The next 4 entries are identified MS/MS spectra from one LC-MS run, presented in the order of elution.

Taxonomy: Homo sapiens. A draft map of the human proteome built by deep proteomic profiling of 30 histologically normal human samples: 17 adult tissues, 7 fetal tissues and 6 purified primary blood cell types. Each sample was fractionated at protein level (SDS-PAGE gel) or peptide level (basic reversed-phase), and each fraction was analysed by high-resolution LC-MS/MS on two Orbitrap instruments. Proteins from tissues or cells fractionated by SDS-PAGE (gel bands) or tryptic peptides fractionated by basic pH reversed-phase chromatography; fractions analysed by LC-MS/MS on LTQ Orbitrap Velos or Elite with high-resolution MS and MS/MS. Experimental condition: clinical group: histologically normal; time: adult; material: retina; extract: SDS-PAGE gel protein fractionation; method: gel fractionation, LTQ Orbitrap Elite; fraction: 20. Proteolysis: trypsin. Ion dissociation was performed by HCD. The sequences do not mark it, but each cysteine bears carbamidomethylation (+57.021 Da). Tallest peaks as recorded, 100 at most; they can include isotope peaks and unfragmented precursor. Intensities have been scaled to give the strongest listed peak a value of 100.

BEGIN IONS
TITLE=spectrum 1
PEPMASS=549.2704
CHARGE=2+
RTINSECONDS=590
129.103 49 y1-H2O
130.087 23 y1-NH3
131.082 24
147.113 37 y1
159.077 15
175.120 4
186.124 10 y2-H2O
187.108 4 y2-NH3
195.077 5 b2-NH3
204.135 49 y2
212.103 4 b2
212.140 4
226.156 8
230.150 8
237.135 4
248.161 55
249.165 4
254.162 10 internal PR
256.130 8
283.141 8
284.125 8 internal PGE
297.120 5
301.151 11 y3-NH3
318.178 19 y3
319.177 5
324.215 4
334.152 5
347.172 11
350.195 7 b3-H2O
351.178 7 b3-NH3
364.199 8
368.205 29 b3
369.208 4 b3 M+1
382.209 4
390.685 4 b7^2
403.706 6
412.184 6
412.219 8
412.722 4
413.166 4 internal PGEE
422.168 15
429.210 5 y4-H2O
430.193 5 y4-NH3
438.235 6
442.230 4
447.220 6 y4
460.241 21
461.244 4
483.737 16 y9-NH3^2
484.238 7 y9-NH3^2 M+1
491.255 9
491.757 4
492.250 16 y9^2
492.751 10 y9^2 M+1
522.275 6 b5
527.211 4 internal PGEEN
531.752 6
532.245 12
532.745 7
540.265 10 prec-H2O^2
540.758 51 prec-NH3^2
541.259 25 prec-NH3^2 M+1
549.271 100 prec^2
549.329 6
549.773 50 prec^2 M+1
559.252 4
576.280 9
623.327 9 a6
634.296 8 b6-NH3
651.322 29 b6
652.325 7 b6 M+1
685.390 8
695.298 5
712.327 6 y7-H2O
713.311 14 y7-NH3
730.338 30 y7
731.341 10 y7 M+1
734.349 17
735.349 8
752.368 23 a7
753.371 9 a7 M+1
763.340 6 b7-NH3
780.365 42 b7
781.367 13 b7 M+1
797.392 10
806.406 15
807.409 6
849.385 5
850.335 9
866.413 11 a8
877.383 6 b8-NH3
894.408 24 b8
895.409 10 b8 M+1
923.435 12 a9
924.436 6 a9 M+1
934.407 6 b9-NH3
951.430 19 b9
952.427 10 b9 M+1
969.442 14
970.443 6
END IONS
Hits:
  NPRPGEENGK, probability 99%
Elemental formula: C44H72N16O17 | Error: +0.1 ppm | Backbone bonds with an ion: 8 of 9 | Order not shown by the fragments: P4-G5

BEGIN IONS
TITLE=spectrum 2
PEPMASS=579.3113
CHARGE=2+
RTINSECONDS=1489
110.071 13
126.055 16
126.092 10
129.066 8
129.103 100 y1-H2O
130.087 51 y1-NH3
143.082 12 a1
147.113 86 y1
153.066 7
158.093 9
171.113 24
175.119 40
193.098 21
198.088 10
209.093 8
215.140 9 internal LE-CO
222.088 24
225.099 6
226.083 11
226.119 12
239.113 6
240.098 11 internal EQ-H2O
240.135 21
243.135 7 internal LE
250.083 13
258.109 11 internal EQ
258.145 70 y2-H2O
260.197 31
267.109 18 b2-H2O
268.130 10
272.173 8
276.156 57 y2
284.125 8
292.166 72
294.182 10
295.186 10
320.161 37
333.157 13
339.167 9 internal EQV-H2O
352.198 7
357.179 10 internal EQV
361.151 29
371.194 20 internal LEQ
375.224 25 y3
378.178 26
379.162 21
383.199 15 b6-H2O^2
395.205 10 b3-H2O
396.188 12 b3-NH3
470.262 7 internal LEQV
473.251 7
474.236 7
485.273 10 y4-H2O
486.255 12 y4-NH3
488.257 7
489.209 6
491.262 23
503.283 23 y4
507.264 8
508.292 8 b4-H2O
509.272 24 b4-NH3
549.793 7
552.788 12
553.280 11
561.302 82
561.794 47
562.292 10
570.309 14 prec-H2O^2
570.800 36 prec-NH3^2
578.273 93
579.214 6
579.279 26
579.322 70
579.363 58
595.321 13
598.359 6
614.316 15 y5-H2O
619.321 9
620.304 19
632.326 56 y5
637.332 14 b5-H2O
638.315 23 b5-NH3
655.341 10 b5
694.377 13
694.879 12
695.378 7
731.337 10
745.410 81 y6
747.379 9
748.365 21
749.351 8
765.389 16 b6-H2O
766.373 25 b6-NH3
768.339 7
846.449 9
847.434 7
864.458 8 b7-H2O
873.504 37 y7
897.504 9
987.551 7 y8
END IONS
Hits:
  [+42.0106]-QNKLEQVEK, probability 99%
Elemental formula: C49H84N14O18 | Error: -0.7 ppm | Backbone bonds with an ion: 8 of 8 | Order not shown by the fragments: none

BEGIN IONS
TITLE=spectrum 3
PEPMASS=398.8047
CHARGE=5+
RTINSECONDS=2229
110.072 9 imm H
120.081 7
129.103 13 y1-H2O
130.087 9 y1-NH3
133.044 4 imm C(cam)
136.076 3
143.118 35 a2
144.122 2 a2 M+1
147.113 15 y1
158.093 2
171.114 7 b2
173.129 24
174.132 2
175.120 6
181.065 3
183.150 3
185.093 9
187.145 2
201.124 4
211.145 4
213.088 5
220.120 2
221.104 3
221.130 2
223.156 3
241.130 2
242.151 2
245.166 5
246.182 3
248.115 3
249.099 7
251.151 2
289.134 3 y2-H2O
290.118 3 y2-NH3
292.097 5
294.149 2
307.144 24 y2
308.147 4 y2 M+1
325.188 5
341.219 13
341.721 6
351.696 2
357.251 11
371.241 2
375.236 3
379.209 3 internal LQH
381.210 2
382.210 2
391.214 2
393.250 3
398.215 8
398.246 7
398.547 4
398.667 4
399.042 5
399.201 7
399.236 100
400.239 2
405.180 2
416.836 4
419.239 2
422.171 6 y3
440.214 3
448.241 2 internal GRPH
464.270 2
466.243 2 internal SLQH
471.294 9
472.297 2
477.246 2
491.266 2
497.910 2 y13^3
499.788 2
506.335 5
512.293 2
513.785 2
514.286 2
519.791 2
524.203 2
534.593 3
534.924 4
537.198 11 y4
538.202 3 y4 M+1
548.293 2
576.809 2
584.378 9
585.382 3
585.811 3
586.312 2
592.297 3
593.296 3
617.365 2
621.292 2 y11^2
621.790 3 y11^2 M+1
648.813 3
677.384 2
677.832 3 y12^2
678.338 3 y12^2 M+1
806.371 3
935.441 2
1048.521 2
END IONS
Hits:
  GLSLQHIGRPHSGIDDCK, probability 99%
Elemental formula: C83H136N28O27S | Error: +1.0 ppm | Backbone bonds with an ion: 8 of 17 | Order not shown by the fragments: G1-L2, S3-Q5, G8-I14

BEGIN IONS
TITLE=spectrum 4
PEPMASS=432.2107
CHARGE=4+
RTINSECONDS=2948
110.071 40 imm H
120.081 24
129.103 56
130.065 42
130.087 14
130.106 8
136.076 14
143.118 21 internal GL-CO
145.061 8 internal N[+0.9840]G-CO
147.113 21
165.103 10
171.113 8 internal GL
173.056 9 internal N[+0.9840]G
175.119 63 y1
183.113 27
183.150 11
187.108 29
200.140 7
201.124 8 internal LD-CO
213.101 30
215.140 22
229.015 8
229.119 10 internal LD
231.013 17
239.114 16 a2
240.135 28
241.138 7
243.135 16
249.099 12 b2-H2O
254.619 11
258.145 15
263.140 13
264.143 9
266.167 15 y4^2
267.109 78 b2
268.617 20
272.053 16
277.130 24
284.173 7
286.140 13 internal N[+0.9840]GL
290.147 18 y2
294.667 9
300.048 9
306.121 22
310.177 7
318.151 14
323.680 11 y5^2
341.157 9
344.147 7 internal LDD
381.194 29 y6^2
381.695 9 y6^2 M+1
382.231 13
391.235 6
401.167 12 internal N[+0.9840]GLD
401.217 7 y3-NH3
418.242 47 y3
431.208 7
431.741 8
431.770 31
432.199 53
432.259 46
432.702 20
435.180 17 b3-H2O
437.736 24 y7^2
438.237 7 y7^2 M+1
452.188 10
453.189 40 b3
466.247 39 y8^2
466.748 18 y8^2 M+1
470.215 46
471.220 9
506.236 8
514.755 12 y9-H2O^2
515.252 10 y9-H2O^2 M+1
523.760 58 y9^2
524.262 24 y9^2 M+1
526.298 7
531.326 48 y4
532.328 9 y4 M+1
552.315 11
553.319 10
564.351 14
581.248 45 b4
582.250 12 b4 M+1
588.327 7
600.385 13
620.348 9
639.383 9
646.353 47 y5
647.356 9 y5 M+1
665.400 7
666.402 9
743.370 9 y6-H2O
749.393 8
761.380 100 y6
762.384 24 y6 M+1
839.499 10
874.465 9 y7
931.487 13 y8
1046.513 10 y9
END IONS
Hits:
  HEWQVN[+0.9840]GLDDIKDR, probability 99%
Elemental formula: C74H112N22O26 | Error: +1.1 ppm | Backbone bonds with an ion: 12 of 13 | Order not shown by the fragments: H1-E2